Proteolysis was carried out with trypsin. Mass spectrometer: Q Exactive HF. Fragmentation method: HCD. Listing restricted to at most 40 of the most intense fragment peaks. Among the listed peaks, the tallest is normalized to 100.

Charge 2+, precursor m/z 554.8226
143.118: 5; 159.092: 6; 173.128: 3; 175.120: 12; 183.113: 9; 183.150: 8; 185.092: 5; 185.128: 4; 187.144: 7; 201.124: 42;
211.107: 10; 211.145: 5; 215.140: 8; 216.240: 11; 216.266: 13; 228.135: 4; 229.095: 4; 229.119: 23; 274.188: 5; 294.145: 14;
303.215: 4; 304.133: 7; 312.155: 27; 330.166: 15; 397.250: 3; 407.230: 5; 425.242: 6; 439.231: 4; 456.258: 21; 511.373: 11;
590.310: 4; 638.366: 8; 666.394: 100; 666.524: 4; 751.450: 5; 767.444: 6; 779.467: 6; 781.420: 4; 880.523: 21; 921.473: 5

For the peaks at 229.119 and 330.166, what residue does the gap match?
The match is threonine (T): gap 101.047, residue mass 101.048.

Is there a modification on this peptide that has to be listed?
None.

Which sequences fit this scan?
EVTLPLPSPR (99%)

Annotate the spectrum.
[(175.120, "y1"), (456.258, "y4"), (666.394, "y6"), (779.467, "y7"), (880.523, "y8"), (229.119, "b2"), (330.166, "b3"), (439.231, "y4-NH3"), (211.107, "b2-H2O"), (312.155, "b3-H2O"), (425.242, "b4-H2O"), (201.124, "a2"), (183.150, "LP-CO internal"), (185.092, "PS internal"), (187.144, "TL-CO internal"), (211.145, "LP internal"), (215.140, "TL internal")]

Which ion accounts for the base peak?
The peak at m/z 666.394 is y6: the last 6 residues (PLPSPR), charge 1+.